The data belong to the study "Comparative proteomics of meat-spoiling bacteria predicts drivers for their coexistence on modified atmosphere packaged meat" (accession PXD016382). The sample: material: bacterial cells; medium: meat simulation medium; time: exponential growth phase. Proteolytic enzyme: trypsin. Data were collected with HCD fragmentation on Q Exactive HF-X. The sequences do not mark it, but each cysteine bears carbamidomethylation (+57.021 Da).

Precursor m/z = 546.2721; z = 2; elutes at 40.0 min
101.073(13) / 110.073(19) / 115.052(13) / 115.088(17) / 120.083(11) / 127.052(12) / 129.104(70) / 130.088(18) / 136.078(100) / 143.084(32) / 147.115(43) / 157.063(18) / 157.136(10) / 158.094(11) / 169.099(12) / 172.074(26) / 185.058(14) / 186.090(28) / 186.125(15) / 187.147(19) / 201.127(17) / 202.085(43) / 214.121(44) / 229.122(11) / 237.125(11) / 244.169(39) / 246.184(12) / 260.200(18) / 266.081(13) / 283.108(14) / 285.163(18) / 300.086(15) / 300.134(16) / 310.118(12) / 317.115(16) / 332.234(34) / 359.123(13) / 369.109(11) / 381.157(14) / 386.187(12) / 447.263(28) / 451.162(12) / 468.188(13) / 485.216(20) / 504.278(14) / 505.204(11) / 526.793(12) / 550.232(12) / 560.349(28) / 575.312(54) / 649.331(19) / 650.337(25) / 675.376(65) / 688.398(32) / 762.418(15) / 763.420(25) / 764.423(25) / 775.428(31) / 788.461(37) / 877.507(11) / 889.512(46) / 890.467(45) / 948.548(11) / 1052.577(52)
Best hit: SNDSLADELK
Confidence: 99%
Mods: none
Formula: C44H74N12O20
Mass error: +14.1 ppm
Backbone bonds with an ion: 7 of 9
Source protein: Polysaccharide deacetylase family protein (RAK27_09455, A0AAW9K3U6)
Location: 170-179
Observed mass: 1090.530 Da
Fragment assignments: 129.10 y1-H2O; 575.31 y5; 890.47 y8; 202.09 b2; 147.12 y1; 688.40 y6; 775.43 y7; 130.09 y1-NH3; 260.20 y2; 317.12 b3; 300.09 b3-NH3; 185.06 b2-NH3; 504.28 y4
Further peaks fit a co-eluting peptide: NGQNAVYTIDIDGKK (3+, m/z 545.96): 172.07 b2; 300.13 b3; 332.23 y3; 447.26 y4; 485.22 b5; 560.35 y5; 675.38 y6; 788.46 y7; 889.51 y8; 1052.58 y9